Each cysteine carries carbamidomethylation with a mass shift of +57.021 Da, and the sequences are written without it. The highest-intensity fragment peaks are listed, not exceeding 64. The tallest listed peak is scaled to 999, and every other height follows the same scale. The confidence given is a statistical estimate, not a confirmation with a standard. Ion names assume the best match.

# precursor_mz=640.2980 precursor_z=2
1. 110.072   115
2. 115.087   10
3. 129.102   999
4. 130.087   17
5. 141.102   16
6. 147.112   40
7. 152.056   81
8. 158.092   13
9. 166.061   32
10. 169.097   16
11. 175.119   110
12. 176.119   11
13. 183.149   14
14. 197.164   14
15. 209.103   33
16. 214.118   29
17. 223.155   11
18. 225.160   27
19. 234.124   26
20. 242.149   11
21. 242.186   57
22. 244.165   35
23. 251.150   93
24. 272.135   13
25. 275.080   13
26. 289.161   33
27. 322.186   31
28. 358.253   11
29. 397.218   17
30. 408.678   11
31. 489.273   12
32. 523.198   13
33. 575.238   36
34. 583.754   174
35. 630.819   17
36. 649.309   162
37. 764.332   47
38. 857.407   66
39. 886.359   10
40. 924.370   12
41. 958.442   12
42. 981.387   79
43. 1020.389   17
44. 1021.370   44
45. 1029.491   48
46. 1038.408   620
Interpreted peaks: y1 175.119; y2 289.161; y4 489.273; y5 649.309; y6 764.332; y7 924.370; y8 981.387; y9 1038.408; y10++ 583.754; b2 242.186; y1-NH3 158.092; y2-NH3 272.135; y9-H2O 1020.389; y9-NH3 1021.370; y10-NH3++ 575.238; b2-NH3 225.160; int. GGC 275.080
Rank 1: LKGGCDCSINR
Assignment confidence: confident, 99%
Alternative assignments: none found
Mods: only the fixed ones; Chemical formula: C49H86N18O18S2; Calculated mass: 1278.5809 Da; Intensity explained: 44%; Protein match: Isocitrate lyase (acu-3, P28299); Position in protein: 382-392; Residues the ladder does not order: S8-I9

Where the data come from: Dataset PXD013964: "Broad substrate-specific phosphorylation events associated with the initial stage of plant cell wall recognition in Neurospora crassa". Sample species: Neurospora crassa. The sample: strain: FGSC 2489; genotype: wild type; medium: Vogel's salts, pre-grown on 2% sucrose; treatment: glucomannodextrins; dose: 2 mM; time: 2 minute. Protein cleavage by trypsin. The measurements were made on Q Exactive.